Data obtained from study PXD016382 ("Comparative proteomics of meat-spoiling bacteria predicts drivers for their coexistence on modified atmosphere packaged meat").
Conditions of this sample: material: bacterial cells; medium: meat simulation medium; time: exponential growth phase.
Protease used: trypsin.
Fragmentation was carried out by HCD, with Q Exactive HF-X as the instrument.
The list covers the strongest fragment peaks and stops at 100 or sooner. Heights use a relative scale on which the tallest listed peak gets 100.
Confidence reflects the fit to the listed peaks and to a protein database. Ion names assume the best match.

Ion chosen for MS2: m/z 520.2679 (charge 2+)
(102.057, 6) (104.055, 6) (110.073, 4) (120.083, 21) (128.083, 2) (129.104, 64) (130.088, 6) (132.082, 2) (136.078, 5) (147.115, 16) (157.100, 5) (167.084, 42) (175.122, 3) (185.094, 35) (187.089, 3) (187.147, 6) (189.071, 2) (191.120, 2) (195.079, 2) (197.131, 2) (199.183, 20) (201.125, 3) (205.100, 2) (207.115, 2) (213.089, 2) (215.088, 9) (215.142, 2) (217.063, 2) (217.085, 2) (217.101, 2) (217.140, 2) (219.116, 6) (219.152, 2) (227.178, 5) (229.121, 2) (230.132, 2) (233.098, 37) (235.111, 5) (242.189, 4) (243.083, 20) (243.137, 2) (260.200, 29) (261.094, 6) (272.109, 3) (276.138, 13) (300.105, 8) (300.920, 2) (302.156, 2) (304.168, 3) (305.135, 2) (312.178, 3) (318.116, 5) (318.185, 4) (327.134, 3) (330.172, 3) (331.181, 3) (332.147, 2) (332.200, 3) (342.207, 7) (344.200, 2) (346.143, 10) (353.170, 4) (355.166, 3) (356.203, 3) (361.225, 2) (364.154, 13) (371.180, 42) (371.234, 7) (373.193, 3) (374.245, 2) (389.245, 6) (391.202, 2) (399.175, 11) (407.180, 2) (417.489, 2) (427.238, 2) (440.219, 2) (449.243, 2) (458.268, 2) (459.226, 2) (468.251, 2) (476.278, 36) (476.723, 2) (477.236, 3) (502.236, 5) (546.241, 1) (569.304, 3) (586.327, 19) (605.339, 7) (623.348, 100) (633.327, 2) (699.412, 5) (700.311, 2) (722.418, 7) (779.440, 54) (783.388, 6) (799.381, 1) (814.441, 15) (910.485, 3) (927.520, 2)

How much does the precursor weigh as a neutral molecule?
It comes to 1038.521 Da, via (m/z − 1.00728) × 2.

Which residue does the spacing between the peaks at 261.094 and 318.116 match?
Gap: 57.022 | Match: glycine (G) | Residue mass: 57.021

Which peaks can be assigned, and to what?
{"a1": 102.057, "Imm-M": 104.055, "Imm-F": 120.083, "y1-H2O": 129.104, "y1-NH3": 130.088, "y1": 147.115, "int GV": 157.100, "int MG": 189.071, "int FS-CO": 207.115, "int EL-CO": 215.142, "int SE": 217.085, "int FS-H2O": 217.101, "y4-NH3^2": 230.132, "a2": 233.098, "int FS": 235.111, "y2-H2O": 242.189, "b2-H2O": 243.083, "int EL": 243.137, "y2": 260.200, "b2": 261.094, "b3-H2O": 300.105, "int GVF": 304.168, "y5^2": 312.178, "b3": 318.116, "int SEL": 330.172, "int FSE-H2O": 346.143, "int FSE": 364.154, "y3-H2O": 371.234, "y3": 389.245, "int GVFS": 391.202, "b4-H2O": 399.175, "y4-H2O": 458.268, "y4": 476.278, "b5-H2O": 546.241, "y5-H2O": 605.339, "y5": 623.348, "y6": 722.418, "y7": 779.440, "y8": 910.485}

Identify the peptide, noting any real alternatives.
1. EMGVFSELK: 0.99

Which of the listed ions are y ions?
y1, y2, y3, y4, y5, y6, y7 and y8.